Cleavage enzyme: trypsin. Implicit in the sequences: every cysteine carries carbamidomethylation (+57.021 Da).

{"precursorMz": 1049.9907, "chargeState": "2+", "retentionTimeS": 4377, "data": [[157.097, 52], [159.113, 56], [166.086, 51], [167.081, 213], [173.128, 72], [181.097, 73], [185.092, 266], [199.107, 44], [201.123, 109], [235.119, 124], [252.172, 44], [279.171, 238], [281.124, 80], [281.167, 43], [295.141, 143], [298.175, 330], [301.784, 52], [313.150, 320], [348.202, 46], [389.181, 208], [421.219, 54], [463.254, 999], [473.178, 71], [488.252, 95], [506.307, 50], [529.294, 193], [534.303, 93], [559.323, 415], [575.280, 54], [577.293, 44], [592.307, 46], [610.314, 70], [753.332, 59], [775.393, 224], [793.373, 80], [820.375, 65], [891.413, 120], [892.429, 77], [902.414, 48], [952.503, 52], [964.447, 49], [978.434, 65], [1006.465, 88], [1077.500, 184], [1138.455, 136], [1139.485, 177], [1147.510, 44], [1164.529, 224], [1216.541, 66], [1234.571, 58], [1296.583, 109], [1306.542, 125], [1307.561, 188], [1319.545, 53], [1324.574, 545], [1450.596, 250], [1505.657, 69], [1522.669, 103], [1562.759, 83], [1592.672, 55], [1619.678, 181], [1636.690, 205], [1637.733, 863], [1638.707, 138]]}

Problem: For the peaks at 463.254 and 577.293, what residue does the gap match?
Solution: The spacing of 114.039 matches asparagine (N), whose residue mass is 114.043.

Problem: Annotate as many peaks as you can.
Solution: 166.086 [y1 +F]; 279.171 [y2 +L]; 463.254 [y4 +PS]; 577.293 [y5 +N]; 775.393 [y7 +PT]; 421.219 [b4]; 534.303 [b5 +I]; 1006.465 [b9]; 1077.500 [b10 +A]; 1164.529 [b11 +S]; 1324.574 [b12 +C]; 1522.669 [b14 +PT]; 1636.690 [b15 +N]; 1147.510 [b11-NH3]; 1306.542 [b12-H2O]; 1307.561 [b12-NH3]; 1505.657 [b14-NH3]; 753.332 [b14-NH3^2+]; 1619.678 [b15-NH3]; 159.113 [a2]; 506.307 [a5]; 295.141 [int(PTN-H2O)]; 298.175 [int(PSL)]; 313.150 [int(PTN)]; 348.202 [int(PHI)]; 473.178 [int(GWND)]; 610.314 [int(PTNPSL)]

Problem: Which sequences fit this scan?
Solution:
1. SVPHIGWNDASCPTNPSLF: confident

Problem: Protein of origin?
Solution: Imidazole glycerol phosphate synthase hisHF (SMACR_06935, A0A8S8ZRT9), residues 116 to 134.

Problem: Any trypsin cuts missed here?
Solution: Missed cleavages: none.